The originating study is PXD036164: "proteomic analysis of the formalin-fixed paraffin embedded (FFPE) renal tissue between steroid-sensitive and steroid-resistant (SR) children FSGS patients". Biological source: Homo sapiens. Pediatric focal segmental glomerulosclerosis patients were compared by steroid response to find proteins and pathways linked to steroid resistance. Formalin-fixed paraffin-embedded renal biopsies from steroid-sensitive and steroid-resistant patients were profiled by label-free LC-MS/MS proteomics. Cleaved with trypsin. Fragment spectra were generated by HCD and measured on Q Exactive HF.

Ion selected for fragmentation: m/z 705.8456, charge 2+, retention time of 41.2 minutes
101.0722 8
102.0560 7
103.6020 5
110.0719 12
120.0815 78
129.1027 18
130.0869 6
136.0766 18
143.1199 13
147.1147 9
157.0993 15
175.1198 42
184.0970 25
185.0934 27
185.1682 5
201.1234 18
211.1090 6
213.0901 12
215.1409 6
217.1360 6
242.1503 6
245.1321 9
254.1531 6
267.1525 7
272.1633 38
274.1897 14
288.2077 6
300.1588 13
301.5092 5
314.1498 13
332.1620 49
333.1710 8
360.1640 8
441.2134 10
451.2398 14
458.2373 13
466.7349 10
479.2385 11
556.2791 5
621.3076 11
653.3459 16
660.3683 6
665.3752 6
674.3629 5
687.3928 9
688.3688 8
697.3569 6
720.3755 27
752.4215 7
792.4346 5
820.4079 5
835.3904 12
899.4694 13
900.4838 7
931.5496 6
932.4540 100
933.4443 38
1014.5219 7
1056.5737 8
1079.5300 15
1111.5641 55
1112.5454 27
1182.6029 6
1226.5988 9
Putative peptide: SPFFPN(deam)VYPGER
Certainty: very strong, 99%
Mods: deamidation on N6
Calculated mass: 1409.6616 Da
Error: +10.7 ppm
Bonds covered: 8 of 11
Species: Homo sapiens
Interpreted peaks: 932.4540 y(8), 120.0815 Imm-F, 332.1620 b(3), 175.1198 y(1), 720.3755 y(6), 185.0934 b(2), 136.0766 Imm-Y, 1079.5300 y(9), 157.0993 a(2), 451.2398 a(4), 458.2373 y(4), 314.1498 b(3)-H2O, 835.3904 y(7), 213.0901 int. PN(deam), 621.3076 y(5), 479.2385 b(4), 441.2134 y(4)-NH3, 466.7349 y(8)^2+, 245.1321 int. PF, 1226.5988 y(10), 102.0560 Imm-E, 217.1360 int. PF-CO